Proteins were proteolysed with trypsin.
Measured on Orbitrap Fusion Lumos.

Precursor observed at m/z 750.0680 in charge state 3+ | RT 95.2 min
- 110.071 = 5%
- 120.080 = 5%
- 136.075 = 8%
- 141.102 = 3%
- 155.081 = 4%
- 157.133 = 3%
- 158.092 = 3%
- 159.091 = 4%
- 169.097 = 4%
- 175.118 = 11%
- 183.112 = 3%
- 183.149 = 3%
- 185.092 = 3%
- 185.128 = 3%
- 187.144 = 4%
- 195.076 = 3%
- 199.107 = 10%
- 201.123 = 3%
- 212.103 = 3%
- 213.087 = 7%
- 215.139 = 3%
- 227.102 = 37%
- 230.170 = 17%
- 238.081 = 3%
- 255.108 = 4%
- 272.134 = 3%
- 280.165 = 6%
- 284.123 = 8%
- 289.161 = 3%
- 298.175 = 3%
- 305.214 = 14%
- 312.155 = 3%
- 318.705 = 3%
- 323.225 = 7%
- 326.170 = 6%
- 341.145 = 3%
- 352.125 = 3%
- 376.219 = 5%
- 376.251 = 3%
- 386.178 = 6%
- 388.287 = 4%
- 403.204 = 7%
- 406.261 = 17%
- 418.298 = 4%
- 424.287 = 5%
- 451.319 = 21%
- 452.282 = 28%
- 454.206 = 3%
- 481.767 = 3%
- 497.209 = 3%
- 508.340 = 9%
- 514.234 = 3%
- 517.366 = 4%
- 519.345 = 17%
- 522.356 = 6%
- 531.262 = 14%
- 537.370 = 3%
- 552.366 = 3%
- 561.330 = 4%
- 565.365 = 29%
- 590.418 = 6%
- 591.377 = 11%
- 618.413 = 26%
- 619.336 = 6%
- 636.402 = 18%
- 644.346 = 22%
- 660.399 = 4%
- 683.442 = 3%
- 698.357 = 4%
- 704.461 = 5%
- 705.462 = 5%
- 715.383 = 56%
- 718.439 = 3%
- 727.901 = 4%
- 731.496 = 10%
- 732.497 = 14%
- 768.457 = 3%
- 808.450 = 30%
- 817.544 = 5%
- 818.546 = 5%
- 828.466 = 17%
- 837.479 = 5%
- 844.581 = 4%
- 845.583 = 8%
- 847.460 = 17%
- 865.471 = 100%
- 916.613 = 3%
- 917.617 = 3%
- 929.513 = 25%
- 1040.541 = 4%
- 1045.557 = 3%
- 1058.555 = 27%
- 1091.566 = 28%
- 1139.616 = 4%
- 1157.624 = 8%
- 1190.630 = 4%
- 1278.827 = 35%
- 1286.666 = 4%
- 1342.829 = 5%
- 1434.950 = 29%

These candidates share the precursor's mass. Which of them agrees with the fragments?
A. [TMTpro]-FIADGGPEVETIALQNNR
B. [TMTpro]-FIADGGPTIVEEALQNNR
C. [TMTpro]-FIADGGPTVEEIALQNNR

Choice A, [TMTpro]-FIADGGPEVETIALQNNR.

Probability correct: 99%
Peak assignments:
- imm(F), 120.080
- internal GP, 155.081
- internal IA-28, 157.133
- y1-17, 158.092
- y1, 175.118
- internal IA, 185.128
- internal TI-28, 187.144
- internal PE-28, 199.107
- internal GGP, 212.103
- internal TI, 215.139
- internal PE, 227.102
- y2-17, 272.134
- internal GPE, 284.123
- y2, 289.161
- intact tag, 305.214
- internal PEV, 326.170
- internal GGPE, 341.145
- y3-17, 386.178
- y3, 403.204
- a1, 424.287
- b1, 452.282
- y4-17, 514.234
- y4, 531.262
- a2, 537.370
- b2, 565.365
- b3, 636.402
- y5, 644.346
- y6-17, 698.357
- y6, 715.383
- b5, 808.450
- y7, 828.466
- a6, 837.479
- b6-18, 847.460
- b6, 865.471
- y8, 929.513
- y9-18, 1040.541
- y9, 1058.555
- b8, 1091.566
- y10-18, 1139.616
- y10, 1157.624
- b9, 1190.630
- y11, 1286.666